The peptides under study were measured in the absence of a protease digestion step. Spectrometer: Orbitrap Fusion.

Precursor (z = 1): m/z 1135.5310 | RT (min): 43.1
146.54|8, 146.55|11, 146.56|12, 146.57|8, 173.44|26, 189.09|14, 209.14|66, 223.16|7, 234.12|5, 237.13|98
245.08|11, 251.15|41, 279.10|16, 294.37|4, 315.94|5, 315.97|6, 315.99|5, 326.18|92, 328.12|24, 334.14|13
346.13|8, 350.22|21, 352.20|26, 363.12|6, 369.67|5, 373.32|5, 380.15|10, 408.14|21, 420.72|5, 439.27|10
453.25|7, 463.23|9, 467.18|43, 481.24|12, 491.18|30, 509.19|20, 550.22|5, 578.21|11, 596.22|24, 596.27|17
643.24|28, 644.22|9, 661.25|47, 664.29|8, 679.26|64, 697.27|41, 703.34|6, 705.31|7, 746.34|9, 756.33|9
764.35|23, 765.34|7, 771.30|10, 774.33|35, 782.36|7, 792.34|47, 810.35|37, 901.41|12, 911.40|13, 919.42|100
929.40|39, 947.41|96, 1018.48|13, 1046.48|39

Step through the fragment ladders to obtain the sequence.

At charge 1+, a precursor m/z of 1135.5310 gives a neutral mass of 1134.524 Da.

b ions: N-terminus first, starting mass one proton (1.007):
b2 189.09: +188.08 = a gap consistent with S + T
b4 467.18: +278.09 = a gap consistent with D + Y, or F + M, or M + M(+15.99)
b5 596.22: +129.04 = E
b6 697.27: +101.05 = T
b7 810.35: +113.08 = L/I
b8 947.41: +137.06 = H
b9 1046.48: +99.07 = V
Subtract the last b ion from the whole peptide (MH+, less water): 71.04 = A

From these steps alone: <gap 188.08><gap 278.09>ETLHVA. L stands for leucine or isoleucine, which have the same mass.

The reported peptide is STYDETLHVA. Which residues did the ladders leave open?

188.08: ST, 188.080 by calculation
278.09: YD, 278.090 by calculation
Calculated mass 1134.519 Da; observed 1134.524 Da.

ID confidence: near certain
Matched peaks:
mz,ion
919.42,a8
947.41,b8
326.18,y3
679.26,b6-H2O
792.34,b7-H2O
467.18,b4
697.27,b6
929.40,b8-H2O
1046.48,b9
810.35,b7
352.20,internal TLH
596.22,b5
328.12,internal DET-H2O
408.14,internal YDE
350.22,internal LHV
509.19,internal TYDE
189.09,b2
1018.48,a9
481.24,internal ETLH
578.21,b5-H2O
380.15,internal TYD
439.27,y4
346.13,internal DET
782.36,a7